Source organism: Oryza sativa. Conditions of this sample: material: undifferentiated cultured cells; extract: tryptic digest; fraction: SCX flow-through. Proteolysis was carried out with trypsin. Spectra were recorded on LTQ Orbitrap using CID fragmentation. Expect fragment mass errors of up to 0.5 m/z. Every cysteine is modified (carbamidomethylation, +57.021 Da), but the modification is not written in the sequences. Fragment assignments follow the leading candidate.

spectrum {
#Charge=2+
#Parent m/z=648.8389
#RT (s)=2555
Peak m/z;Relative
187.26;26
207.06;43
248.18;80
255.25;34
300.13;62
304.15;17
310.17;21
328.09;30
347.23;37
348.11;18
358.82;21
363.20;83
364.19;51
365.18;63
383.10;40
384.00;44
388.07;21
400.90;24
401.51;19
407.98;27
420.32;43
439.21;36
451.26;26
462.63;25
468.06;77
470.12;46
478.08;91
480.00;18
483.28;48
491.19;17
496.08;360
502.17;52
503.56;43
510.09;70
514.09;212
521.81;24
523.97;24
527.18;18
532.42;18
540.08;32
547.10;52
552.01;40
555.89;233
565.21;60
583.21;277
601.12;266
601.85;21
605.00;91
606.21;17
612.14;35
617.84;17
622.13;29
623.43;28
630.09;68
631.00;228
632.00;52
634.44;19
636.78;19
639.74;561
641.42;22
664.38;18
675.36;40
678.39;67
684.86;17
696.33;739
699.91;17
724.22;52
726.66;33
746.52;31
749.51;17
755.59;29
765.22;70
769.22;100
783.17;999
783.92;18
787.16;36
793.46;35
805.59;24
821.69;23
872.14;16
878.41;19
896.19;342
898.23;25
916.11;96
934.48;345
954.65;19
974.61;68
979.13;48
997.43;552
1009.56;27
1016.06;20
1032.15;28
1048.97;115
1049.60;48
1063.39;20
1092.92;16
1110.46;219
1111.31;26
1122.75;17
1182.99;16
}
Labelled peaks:
248.18	y2
363.20	y3
510.09	y4
696.33	y6
783.17	y7
896.19	y8
997.43	y9
1110.46	y10
555.89	y10²⁺
300.13	b3
514.09	b5
601.12	b6
934.48	b9
1049.60	b10
622.13	y5-NH3
765.22	y7-H2O
496.08	b5-H2O
583.21	b6-H2O
769.22	b8-H2O
639.74	p-H2O²⁺
1111.31	y10 iso1
Peptide call: SVLTISGEFDTK - almost certain
PTMs: none
Monoisotopic mass: 1295.6609 Da
Error: +1.8 ppm
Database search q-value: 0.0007
Organism: Oryza sativa